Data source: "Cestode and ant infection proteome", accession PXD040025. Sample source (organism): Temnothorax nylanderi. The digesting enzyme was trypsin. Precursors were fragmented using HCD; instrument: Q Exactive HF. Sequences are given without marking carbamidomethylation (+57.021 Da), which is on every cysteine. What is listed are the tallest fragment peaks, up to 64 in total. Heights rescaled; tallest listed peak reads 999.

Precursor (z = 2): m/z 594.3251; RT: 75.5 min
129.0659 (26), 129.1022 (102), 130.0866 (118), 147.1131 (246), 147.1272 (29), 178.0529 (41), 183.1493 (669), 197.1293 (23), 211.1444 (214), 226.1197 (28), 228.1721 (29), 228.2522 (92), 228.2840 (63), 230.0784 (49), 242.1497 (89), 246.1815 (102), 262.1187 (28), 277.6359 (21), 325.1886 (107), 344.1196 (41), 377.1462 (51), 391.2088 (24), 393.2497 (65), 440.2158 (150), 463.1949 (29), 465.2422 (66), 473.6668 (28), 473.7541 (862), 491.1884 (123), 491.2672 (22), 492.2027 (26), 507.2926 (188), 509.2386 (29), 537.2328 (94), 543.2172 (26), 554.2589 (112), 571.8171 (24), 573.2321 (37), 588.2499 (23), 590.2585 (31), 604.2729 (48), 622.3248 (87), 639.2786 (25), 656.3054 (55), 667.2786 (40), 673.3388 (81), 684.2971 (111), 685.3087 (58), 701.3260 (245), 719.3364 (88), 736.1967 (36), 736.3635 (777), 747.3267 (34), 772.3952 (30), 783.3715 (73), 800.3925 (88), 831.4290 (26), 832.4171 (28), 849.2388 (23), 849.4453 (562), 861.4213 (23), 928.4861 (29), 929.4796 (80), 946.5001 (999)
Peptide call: AGIPLNDNFVK
Chance of being right: 99%
Modifications: none; Formula: C54H86N14O16; Calculated mass: 1186.6346 Da; Protein: Glyceraldehyde-3-phosphate dehydrogenase (LOC112463661, A0A6J1QTZ3); Precursor neutral mass: 1186.636 Da
Matched peaks:
129.0659	b2
129.1022	y1-H2O
130.0866	y1-NH3
147.1131	y1
183.1493	int. IP-CO
211.1444	int. IP
228.1721	y2-H2O
230.0784	int. ND
242.1497	b3
246.1815	y2
262.1187	int. NF
325.1886	int. PLN
344.1196	int. NDN
377.1462	int. DNF
393.2497	y3
440.2158	int. PLND
465.2422	y8-NH3++
473.7541	y8++
491.1884	int. NDNF
507.2926	y4
554.2589	int. PLNDN
622.3248	y5
701.3260	int. PLNDNF
719.3364	y6-NH3
736.3635	y6
831.4290	y7-H2O
832.4171	y7-NH3
849.4453	y7
928.4861	y8-H2O
929.4796	y8-NH3
946.5001	y8